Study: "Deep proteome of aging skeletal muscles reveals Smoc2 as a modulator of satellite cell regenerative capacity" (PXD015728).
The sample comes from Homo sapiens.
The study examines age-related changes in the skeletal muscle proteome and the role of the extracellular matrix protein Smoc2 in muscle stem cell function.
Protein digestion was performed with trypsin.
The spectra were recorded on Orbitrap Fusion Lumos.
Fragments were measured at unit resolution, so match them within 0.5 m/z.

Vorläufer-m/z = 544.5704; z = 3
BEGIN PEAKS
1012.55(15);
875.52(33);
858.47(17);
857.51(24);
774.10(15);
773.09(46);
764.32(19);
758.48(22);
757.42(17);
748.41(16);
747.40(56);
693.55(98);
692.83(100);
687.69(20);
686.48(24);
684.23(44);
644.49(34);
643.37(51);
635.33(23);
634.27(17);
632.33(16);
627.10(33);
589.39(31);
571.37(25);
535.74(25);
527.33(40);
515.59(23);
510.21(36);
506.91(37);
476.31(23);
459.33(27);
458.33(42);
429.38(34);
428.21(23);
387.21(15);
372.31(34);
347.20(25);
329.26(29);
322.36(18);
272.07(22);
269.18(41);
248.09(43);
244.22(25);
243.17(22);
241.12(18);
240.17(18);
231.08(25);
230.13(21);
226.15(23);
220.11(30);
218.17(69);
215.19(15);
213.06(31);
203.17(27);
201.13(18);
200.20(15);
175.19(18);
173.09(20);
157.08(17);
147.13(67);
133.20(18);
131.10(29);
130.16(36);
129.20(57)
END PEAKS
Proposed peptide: SC(+57.02)DQEHQSALEEAK (0.99)
Chemical formula: C64H102N20O28S
Share of listed intensity explained: 41%
Bond coverage: 11 of 13
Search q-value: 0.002
From protein: SPARC-related modular calcium-binding protein 2 (SMOC2, Q9H3U7)
Specificity: one end was not made by the enzyme
Order not shown by the fragments: Q4-E5, S8-A9
Peak identities:
129.20	y1-H2O
147.13	y1
200.20	y2-H2O
201.13	y2-NH3
218.17	y2
220.11	a2
248.09	b2
347.20	y3
476.31	y4
506.91	y9++
571.37	y10++ or y5-H2O
589.39	y5
634.27	b11-H2O++
635.33	y11++
643.37	b11++
692.83	y12++
747.40	y7
748.41	y7 iso1
773.09	y13++
875.52	y8
1012.55	y9